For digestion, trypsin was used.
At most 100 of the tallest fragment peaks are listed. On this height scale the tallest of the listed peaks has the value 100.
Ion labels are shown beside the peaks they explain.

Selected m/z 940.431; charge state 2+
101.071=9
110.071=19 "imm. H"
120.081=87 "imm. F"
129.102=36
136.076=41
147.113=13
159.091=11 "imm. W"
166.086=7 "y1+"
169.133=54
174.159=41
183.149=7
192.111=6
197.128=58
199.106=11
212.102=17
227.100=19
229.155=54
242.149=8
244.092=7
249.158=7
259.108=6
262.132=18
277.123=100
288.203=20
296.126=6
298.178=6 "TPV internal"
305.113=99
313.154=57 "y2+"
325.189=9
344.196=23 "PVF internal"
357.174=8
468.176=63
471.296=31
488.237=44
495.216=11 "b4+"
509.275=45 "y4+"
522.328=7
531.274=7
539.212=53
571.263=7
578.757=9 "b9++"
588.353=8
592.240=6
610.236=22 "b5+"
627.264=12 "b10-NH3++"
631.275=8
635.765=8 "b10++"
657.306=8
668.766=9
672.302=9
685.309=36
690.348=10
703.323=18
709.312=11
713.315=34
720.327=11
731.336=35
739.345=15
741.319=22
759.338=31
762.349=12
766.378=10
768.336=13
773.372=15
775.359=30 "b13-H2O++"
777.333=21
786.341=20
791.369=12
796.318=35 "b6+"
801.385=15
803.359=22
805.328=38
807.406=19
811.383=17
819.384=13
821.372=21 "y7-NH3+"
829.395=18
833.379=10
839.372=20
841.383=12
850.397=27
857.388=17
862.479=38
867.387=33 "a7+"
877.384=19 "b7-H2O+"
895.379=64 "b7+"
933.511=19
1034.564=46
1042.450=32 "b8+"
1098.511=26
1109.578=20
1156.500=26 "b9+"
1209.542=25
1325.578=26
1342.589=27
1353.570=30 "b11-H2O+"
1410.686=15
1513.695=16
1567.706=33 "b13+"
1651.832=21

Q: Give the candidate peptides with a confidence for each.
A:
  WGNHDWVFNNTPVFF | 0.99

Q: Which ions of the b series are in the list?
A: b4, b5, b6, b7, b8, b9, b10 and b13.